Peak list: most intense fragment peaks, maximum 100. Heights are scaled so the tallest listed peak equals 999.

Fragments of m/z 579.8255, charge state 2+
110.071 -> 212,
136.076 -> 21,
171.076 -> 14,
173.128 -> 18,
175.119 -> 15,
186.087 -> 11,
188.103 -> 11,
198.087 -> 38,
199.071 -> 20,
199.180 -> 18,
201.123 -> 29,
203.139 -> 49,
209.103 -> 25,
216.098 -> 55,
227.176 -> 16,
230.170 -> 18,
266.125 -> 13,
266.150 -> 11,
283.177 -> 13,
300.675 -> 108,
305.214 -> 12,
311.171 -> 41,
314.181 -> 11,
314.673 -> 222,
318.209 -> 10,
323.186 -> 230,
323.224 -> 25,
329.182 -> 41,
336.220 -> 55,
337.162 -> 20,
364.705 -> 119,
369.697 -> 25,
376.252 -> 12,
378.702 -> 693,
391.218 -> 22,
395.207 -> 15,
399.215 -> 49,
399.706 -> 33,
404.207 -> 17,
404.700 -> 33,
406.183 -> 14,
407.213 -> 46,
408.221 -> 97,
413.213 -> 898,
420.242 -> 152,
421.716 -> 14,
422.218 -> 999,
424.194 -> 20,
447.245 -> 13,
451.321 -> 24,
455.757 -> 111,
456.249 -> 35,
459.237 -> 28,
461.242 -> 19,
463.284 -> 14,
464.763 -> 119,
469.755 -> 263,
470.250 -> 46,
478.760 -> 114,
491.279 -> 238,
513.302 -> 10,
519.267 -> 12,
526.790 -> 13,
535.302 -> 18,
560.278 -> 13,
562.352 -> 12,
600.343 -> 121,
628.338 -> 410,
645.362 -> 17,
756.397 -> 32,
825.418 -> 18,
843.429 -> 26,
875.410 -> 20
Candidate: [+304.2071]-DAHQSLLA (99%)
Precursor error: -0.1 ppm
Bonds covered: 7 of 7
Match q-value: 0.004
Precursor neutral mass: 1157.636 Da
What each peak is: 203.139 y2; 420.242 b1; 491.279 b2; 628.338 b3; 756.397 b4; 378.702 b4(2+); 843.429 b5; 422.218 b5(2+); 478.760 b6(2+); 535.302 b7(2+); 513.302 y5-H2O; 369.697 b4-H2O(2+); 825.418 b5-H2O; 413.213 b5-H2O(2+); 469.755 b6-H2O(2+); 470.250 b6-NH3(2+); 526.790 b7-NH3(2+); 463.284 a2; 600.343 a3; 173.128 internal SL-CO; 188.103 internal QS-CO; 198.087 internal QS-H2O; 199.180 internal LL-CO; 201.123 internal SL; 209.103 internal AH; 216.098 internal QS; 227.176 internal LL; 266.125 internal HQ; 311.171 internal QSL-H2O; 329.182 internal QSL; 337.162 internal AHQ; 424.194 internal AHQS; 110.071 immonium H; 305.214 intact tag

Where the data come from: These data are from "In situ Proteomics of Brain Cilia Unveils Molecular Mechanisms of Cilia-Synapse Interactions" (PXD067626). The material is from Mus musculus. Sample details: extract: streptavidin-enriched biotinylated proteins; fraction: fraction 4. The protease used was trypsin. Fragmentation used: HCD.